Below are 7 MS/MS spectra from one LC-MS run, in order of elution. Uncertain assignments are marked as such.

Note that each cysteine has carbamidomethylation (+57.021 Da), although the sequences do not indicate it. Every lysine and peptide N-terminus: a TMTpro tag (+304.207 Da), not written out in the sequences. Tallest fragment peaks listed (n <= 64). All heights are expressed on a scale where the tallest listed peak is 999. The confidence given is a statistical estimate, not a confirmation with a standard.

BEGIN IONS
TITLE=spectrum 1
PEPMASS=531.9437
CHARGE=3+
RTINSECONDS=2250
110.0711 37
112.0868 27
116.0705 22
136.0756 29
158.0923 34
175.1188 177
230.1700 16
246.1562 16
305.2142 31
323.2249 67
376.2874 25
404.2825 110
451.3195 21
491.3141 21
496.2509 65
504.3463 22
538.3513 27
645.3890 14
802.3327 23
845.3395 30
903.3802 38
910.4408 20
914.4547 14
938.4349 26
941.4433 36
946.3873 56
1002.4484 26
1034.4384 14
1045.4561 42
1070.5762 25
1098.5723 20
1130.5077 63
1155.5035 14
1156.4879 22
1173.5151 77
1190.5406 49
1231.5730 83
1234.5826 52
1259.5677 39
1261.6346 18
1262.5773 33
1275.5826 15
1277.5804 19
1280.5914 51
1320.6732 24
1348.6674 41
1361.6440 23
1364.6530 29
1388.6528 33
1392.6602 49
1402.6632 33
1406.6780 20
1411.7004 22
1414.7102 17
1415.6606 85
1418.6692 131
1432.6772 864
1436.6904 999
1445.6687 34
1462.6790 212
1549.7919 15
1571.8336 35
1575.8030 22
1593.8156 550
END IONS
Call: VQVTSQEYSAR with a sodium ion in place of a proton (+21.982 Da) (unlocalised) 0.90
Identified fragments: 112.0868 imm(R-NH3); 136.0756 imm(Y); 158.0923 y1-NH3; 175.1188 y1; 246.1562 y2; 305.2142 tag ion; 376.2874 a1; 404.2825 b1; 496.2509 y4; 504.3463 a2; 845.3395 y7-NH3; 946.3873 y8-NH3; 1045.4561 y9-NH3; 1070.5762 a7; 1098.5723 b7; 1173.5151 y10-NH3; 1190.5406 y10; 1261.6346 b8; 1320.6732 a9; 1348.6674 b9; 1593.8156 p

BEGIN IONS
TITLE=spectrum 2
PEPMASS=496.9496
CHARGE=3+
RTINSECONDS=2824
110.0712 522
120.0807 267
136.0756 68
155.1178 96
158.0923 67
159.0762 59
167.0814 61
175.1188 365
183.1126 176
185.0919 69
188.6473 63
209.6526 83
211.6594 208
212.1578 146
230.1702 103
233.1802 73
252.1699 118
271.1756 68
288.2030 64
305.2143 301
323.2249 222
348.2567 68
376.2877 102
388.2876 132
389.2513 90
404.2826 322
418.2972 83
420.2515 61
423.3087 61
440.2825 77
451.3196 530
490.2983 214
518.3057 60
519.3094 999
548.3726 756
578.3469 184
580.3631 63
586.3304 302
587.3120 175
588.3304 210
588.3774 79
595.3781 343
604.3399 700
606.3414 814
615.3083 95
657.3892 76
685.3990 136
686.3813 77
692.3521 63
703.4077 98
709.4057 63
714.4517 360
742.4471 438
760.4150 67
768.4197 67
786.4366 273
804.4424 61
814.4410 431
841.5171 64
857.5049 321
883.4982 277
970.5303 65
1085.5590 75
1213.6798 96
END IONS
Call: VDSPT(-18.01)VNTTLR 0.80
Identified fragments: 155.1178 internal T(-18.01)V-CO; 158.0923 y1-NH3; 167.0814 internal SP-H2O; 175.1188 y1; 183.1126 internal T(-18.01)V; 185.0919 internal SP; 271.1756 y2-NH3; 288.2030 y2; 305.2143 tag ion; 376.2877 a1; 389.2513 y3; 404.2826 b1; 490.2983 y4; 519.3094 b2; 578.3469 a3; 586.3304 y5-H2O; 587.3120 y5-NH3; 588.3304 b3-H2O; 604.3399 y5; 606.3414 b3; 685.3990 y6-H2O; 686.3813 y6-NH3; 768.4197 b5-H2O; 786.4366 b5; 883.4982 y8; 970.5303 y9; 1085.5590 y10

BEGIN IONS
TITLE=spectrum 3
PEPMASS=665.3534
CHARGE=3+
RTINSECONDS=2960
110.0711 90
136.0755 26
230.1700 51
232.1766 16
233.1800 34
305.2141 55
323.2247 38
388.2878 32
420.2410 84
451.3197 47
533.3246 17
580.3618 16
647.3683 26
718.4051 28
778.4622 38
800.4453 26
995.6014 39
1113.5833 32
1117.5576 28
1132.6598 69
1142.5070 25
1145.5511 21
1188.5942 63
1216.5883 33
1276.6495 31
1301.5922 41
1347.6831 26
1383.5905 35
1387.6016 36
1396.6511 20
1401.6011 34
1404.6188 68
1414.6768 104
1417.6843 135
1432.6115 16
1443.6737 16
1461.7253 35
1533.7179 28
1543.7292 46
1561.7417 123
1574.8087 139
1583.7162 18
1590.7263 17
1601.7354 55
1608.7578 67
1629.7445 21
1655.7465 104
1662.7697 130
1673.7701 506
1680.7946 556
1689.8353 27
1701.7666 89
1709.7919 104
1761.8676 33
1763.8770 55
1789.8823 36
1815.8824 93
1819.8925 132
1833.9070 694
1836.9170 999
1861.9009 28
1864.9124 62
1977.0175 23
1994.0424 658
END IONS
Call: unidentified

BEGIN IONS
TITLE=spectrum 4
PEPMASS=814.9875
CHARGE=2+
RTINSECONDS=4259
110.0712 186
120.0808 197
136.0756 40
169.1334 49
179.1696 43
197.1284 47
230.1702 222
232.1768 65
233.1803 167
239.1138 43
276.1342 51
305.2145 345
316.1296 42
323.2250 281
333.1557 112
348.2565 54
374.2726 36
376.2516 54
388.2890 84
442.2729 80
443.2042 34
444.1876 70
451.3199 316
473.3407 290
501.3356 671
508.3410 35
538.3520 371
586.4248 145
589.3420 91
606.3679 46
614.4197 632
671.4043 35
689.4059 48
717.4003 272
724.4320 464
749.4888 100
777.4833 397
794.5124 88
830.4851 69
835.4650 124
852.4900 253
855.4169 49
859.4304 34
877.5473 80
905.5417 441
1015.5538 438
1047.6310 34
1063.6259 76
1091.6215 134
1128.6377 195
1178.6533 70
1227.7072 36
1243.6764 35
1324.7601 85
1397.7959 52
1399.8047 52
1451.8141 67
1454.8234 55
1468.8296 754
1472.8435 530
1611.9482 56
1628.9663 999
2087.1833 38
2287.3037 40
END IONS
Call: PVIYQWSK 0.99
Modifications: only the fixed ones
Molecular formula: C66[13C]14H123N13[15N]4O18
Cleavages seen: 7 of 7
Identified fragments: 136.0756 imm(Y); 305.2145 tag ion; 374.2726 a1; 451.3199 y1; 473.3407 a2; 501.3356 b2; 538.3520 y2; 586.4248 a3; 614.4197 b3; 724.4320 y3; 749.4888 a4; 777.4833 b4; 835.4650 y4-NH3; 852.4900 y4; 877.5473 a5; 905.5417 b5; 1015.5538 y5; 1063.6259 a6; 1091.6215 b6; 1128.6377 y6; 1178.6533 b7; 1227.7072 y7; 1628.9663 p

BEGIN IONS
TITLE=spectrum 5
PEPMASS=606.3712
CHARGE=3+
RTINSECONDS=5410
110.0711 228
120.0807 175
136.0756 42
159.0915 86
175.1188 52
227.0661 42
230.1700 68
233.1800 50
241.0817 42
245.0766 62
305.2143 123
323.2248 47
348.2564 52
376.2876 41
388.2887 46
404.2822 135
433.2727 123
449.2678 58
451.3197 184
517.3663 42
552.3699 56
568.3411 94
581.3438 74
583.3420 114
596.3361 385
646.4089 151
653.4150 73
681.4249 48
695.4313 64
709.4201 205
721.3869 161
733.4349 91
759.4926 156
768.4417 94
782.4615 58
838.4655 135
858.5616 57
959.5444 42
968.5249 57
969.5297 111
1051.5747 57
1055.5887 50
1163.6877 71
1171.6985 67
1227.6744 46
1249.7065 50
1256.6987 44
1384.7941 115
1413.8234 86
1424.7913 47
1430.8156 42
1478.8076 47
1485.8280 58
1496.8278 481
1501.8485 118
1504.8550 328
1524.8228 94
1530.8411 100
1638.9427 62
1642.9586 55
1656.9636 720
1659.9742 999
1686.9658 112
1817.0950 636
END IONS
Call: no confident match

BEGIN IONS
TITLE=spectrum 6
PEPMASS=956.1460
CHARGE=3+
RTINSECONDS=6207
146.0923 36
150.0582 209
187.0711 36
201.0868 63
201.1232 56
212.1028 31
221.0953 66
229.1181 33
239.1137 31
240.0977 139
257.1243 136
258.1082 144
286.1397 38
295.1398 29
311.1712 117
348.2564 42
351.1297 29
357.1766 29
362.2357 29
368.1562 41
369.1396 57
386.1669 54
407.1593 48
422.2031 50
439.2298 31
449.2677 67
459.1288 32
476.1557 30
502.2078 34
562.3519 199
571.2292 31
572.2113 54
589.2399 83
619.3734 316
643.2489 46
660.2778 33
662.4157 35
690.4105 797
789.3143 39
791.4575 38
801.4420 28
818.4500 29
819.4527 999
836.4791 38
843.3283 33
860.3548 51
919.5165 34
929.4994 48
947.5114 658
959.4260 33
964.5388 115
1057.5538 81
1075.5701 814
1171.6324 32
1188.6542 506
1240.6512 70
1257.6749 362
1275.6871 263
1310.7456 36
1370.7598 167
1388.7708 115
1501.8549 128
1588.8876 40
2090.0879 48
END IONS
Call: GSLGAEQQLSLISGCGNLAEAVEGAM 0.99
Modifications: only the fixed ones
Molecular formula: C113[13C]7H201N31[15N]2O43S2
Cleavages seen: 17 of 25
Peptide ends: one end was not made by the enzyme
Identified fragments: 150.0582 y1; 187.0711 internal EG; 201.0868 internal AE; 201.1232 internal SL; 221.0953 y2; 229.1181 internal VE; 240.0977 internal EQ-H2O; 257.1243 internal QQ; 258.1082 internal EQ; 286.1397 internal VEG; 357.1766 internal AVEG; 362.2357 b1; 368.1562 internal EQQ-H2O; 386.1669 internal EQQ; 407.1593 y4; 449.2677 b2; 562.3519 b3; 619.3734 b4; 662.4157 a5; 690.4105 b5; 791.4575 a6; 801.4420 b6-H2O; 819.4527 b6; 919.5165 a7; 929.4994 b7-H2O; 947.5114 b7; 1057.5538 b8-H2O; 1075.5701 b8; 1171.6324 b9-NH3; 1188.6542 b9; 1257.6749 b10-H2O; 1275.6871 b10; 1370.7598 b11-H2O; 1388.7708 b11; 1501.8549 b12; 1588.8876 b13; 2090.0879 b18

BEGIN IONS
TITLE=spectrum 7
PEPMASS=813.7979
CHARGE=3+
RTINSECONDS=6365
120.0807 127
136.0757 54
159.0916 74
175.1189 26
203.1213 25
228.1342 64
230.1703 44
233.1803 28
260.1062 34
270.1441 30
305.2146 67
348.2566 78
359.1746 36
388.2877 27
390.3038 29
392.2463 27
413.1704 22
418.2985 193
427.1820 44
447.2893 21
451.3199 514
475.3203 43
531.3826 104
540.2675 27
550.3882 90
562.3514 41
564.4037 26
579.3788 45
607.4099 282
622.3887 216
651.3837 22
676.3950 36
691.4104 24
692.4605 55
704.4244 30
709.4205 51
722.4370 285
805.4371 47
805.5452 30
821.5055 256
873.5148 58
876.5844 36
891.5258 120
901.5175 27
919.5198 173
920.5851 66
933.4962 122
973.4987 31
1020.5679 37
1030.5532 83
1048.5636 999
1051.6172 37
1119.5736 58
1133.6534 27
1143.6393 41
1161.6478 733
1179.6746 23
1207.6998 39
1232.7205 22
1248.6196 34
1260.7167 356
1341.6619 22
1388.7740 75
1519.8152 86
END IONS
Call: LGFSE(-18.01)VELVQMVVDGVK 0.85
Modifications: dehydration on E5
Molecular formula: C99[13C]14H185N21[15N]4O31S
Cleavages seen: 15 of 16
Identified fragments: 120.0807 imm(F); 228.1342 internal VQ; 260.1062 internal QM; 305.2146 tag ion; 359.1746 internal VQM; 390.3038 a1; 418.2985 b1; 427.1820 internal SE(-18.01)VE; 451.3199 y1; 475.3203 b2; 550.3882 y2; 607.4099 y3; 622.3887 b3; 691.4104 b4-H2O; 704.4244 y4-H2O; 709.4205 b4; 722.4370 y4; 821.5055 y5; 891.5258 a6; 901.5175 b6-H2O; 919.5198 b6; 1020.5679 a7; 1030.5532 b7-H2O; 1048.5636 b7; 1051.6172 y7; 1133.6534 a8; 1143.6393 b8-H2O; 1161.6478 b8; 1179.6746 y8; 1232.7205 a9; 1260.7167 b9; 1388.7740 b10; 1519.8152 b11

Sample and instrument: Sample from Rattus norvegicus. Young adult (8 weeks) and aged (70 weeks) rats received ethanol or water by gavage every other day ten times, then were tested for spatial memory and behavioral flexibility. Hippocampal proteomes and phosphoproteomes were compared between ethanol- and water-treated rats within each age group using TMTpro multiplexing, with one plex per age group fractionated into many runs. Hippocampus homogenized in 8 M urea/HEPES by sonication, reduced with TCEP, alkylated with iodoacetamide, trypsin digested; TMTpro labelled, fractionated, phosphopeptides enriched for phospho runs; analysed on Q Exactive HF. The sample: material: hippocampus; time: aged (70 weeks old at start); tmt mix: ethanol gavage and water gavage rats; fraction: 21. Proteolysis: trypsin. The mass spectrometer used for acquisition was Q Exactive HF.